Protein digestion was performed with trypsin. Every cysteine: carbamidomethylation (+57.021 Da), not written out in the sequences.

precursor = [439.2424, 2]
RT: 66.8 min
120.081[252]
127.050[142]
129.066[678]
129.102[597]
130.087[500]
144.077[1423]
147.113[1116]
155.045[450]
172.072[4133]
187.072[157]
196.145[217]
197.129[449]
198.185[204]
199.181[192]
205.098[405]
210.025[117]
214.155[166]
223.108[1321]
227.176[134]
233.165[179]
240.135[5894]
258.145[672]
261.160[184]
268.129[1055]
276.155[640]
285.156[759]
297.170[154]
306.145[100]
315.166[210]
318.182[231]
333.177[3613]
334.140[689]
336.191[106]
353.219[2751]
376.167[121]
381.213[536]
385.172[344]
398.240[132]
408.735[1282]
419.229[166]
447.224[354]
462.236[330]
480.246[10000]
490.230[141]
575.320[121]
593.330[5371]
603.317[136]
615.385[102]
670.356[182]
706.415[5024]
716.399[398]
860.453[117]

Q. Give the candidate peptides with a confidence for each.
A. (carb)-QIIFGEK - fairly high

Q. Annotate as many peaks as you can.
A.
480.246  y4
593.330  y5
706.415  y6
172.072  b1
333.177  y3
144.077  a1
147.113  y1
268.129  b2-NH3
285.156  b2
334.140  int. FGE
258.145  y2-H2O
276.155  y2
129.102  y1-H2O
381.213  b3-NH3
130.087  y1-NH3
205.098  int. FG
447.224  int. IFGE
462.236  y4-H2O
120.081  immonium F
318.182  int. IFG
315.166  y3-H2O
199.181  int. II-CO
261.160  int. IF
233.165  int. IF-CO
187.072  int. GE
297.170  y5++
227.176  int. II
398.240  b3
575.320  y5-H2O

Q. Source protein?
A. Chaperonin GroEL (groEL, Q3ZYW8), residues 4 to 10.

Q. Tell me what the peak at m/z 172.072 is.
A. The peak at m/z 172.072 is assigned to b1, which represents the first residue (Q), charge 1+.

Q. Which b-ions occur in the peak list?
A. b1, b2 and b3.